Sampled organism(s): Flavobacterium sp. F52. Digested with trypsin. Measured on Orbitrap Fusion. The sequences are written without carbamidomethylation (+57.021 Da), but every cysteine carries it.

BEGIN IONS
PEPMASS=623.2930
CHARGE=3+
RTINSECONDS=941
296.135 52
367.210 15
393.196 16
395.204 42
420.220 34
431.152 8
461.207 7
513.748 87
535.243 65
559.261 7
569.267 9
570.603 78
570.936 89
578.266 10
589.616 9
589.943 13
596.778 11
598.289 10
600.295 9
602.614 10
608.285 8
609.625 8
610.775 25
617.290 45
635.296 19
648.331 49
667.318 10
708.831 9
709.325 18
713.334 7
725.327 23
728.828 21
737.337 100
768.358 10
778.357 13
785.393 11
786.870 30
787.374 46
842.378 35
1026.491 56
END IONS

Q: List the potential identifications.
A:
1. TGHVGFNEPGSHIN[Deamidated]SGTR (prob. 99%)

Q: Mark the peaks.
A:
296.14 b3+
367.21 a4+
393.20 y7++
395.20 b4+
420.22 y4+
461.21 b9-H2O++
513.75 y10++
535.24 y5+
569.27 y11-H2O++
570.60 y16+++
570.94 y16+++ 13C
578.27 y11++
610.78 b12++
617.29 precursor-H2O+++
635.30 y12++
648.33 y6+
667.32 b13++
708.83 y13++
713.33 b7+
728.83 y14-NH3++
737.34 y14++
768.36 b15++
778.36 y15-NH3++
785.39 y7+
786.87 y15++
787.37 y15++ 13C
842.38 b8+
1026.49 y10+